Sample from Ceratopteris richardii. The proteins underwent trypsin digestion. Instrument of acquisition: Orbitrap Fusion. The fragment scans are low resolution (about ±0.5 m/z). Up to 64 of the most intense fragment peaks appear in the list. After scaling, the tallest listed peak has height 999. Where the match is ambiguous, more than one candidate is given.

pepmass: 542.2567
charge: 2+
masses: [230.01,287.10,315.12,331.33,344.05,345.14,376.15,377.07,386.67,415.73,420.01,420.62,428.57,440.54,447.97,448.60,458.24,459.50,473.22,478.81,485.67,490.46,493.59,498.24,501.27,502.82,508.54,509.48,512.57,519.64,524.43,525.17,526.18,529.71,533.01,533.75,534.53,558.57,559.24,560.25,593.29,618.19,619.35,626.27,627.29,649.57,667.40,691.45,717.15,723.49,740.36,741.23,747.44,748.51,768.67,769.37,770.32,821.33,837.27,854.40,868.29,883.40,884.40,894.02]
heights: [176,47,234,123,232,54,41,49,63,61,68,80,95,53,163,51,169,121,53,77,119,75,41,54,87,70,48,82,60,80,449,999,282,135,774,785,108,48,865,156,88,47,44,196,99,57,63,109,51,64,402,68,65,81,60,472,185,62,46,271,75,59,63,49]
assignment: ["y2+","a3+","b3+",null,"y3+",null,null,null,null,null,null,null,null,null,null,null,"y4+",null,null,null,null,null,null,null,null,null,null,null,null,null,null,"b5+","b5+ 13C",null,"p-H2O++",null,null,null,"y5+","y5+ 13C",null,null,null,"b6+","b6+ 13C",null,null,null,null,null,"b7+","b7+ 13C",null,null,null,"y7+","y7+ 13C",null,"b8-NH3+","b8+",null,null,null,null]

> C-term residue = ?
Asparagine, i.e. N.

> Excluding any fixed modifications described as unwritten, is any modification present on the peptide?
Negative.

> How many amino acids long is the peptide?
Number of residues: 10.

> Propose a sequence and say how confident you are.
  ADQPLTNNPN | 0.99